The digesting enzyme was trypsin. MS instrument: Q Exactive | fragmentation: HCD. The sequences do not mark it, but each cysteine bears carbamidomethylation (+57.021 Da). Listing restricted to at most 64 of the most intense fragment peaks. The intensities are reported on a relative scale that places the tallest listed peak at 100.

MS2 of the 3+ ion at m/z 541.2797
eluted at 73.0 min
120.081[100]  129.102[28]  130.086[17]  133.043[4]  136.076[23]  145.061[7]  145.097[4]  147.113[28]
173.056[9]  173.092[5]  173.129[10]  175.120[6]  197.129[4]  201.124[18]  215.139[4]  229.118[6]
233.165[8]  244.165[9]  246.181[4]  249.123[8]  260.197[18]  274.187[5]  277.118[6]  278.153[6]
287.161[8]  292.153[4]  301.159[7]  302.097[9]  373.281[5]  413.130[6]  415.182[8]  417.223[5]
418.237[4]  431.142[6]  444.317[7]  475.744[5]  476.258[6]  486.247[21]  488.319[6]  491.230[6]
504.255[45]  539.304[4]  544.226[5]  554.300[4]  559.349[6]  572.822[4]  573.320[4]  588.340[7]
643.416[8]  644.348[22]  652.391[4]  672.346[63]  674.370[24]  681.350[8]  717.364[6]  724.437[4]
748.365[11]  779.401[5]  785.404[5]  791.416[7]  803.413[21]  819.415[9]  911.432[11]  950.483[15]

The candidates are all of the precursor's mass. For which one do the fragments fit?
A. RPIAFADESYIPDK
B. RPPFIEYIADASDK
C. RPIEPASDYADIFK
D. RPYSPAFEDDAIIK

RPYSPAFEDDAIIK, labeled D. Matched b and y ions per candidate: 1 for A, 1 for B, 1 for C and 14 for D.

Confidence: almost certain, 99%
Fragment assignments: y1 147.113, y2 260.197, y3 373.281, y4 444.317, y5 559.349, y6 674.370, y7 803.413, y8 950.483, y8++ 475.744, b3 417.223, b4 504.255, b5++ 301.159, b6 672.346, b7 819.415, y1-H2O 129.102, y1-NH3 130.086, y7-H2O 785.404, b4-H2O 486.247, b5-H2O++ 292.153, a4 476.258, a6 644.348, a7 791.416, int(FE-CO) 249.123, int(FE) 277.118, int(DDA) 302.097, int(DDAI) 415.182, int(EDDA) 431.142, imm. F 120.081, imm. Y 136.076